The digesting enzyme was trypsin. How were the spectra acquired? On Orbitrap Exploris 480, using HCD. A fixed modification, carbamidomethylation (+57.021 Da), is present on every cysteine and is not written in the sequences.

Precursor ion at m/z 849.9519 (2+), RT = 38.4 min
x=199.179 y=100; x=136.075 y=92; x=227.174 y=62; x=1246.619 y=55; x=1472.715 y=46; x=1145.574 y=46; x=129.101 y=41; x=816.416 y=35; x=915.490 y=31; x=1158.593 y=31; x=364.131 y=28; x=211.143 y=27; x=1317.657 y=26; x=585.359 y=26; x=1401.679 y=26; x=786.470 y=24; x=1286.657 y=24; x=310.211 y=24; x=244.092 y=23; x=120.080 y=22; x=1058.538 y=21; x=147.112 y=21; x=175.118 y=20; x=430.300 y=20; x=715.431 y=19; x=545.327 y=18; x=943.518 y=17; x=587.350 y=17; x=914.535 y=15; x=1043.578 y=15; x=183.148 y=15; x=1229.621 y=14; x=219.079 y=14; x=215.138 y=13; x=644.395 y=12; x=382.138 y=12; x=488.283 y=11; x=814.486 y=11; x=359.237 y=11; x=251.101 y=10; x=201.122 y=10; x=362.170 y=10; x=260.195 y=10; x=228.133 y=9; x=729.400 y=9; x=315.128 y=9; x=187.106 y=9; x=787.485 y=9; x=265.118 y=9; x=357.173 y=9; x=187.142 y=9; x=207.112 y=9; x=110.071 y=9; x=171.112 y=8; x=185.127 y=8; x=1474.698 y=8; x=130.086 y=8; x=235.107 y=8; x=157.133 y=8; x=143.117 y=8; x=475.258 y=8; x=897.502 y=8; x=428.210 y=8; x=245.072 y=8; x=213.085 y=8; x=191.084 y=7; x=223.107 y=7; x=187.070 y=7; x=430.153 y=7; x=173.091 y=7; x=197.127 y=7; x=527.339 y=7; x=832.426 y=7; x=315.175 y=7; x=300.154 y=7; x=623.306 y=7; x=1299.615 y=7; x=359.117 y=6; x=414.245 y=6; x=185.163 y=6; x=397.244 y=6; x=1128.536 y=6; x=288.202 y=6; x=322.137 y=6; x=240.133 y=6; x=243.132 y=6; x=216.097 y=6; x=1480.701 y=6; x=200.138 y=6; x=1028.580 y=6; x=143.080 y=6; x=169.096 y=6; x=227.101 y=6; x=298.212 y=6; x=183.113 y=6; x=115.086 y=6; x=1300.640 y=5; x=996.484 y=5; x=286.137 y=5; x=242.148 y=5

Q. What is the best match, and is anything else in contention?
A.
- IIADGADEQAAVDGLIK (confident)

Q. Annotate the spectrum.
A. 129.101 = y1-H2O, 130.086 = y1-NH3, 147.112 = y1, 199.179 = a2, 227.174 = b2, 242.148 = internal AAV, 244.092 = internal ADG, 260.195 = y2, 286.137 = internal AVD, 298.212 = b3, 300.154 = internal IAD, 315.128 = internal ADGA, 357.173 = internal IADG, 359.117 = internal DGAD, 430.300 = y4, 545.327 = y5, 644.395 = y6, 715.431 = y7, 786.470 = y8, 897.502 = y9-NH3, 914.535 = y9, 1043.578 = y10, 1158.593 = y11, 1229.621 = y12, 1286.657 = y13, 1401.679 = y14, 1472.715 = y15
Probable second peptide in the scan: MSYATSDENIVEAIR/2 at m/z 849.90, with 175.118 = y1, 219.079 = b2, 288.202 = y2, 359.237 = y3, 382.138 = b3, 488.283 = y4, 587.350 = y5, 943.518 = y8, 1058.538 = y9, 1145.574 = y10, 1246.619 = y11, 1317.657 = y12